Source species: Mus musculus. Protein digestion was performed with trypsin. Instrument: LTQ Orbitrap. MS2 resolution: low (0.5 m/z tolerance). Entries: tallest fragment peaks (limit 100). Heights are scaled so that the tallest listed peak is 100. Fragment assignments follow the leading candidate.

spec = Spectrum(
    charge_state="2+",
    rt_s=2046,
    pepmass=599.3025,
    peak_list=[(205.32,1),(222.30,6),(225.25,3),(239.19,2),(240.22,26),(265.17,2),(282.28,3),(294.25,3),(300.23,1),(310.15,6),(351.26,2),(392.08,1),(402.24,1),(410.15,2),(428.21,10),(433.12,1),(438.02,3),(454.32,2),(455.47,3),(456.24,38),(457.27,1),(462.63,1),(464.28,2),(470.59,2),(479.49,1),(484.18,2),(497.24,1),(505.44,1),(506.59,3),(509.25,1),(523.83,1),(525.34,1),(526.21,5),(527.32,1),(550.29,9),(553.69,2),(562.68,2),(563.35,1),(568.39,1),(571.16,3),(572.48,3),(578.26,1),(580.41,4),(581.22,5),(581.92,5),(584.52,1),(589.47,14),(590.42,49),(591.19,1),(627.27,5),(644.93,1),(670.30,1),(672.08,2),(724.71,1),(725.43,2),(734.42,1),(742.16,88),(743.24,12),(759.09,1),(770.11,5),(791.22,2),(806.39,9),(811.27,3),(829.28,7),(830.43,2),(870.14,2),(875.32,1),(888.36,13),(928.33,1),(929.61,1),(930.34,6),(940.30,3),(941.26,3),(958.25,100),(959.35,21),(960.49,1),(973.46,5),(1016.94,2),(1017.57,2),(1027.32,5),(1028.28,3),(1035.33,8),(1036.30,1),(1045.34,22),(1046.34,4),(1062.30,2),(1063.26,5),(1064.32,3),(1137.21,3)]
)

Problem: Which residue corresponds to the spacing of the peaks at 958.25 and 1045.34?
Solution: The peaks are 87.09 apart, matching serine (S) with residue mass 87.03.

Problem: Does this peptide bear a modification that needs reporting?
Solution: Yes, specifically a heavy SILAC label on R1 and a heavy SILAC label on K10.

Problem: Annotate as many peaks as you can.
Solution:
240.22	y2 +SK[Label:13C(6)]
456.24	y4 +SE
571.16	y5 +D
888.36	y8 +PGY
1035.33	y9 +F
310.15	b2 +R[Label:13C(6)]F
627.27	b5 +PGY
742.16	b6 +D
829.28	b7 +S
958.25	b8 +E
1045.34	b9 +S
811.27	b7-H2O
940.30	b8-H2O
941.26	b8-NH3
1027.32	b9-H2O
282.28	a2
930.34	a8
590.42	p-H2O++
457.27	y4 M+1
743.24	b6 M+1
830.43	b7 M+1
959.35	b8 M+1
1036.30	y9 M+1
1046.34	b9 M+1

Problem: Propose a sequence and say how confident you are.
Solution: R[Label:13C(6)]FPGYDSESK[Label:13C(6)] [near certain, 99%]

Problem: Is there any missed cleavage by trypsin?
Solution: Count: 0.

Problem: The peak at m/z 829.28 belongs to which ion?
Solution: The signal at m/z 829.28 is annotated b7: the first 7 residues (RFPGYDS), charge 1+.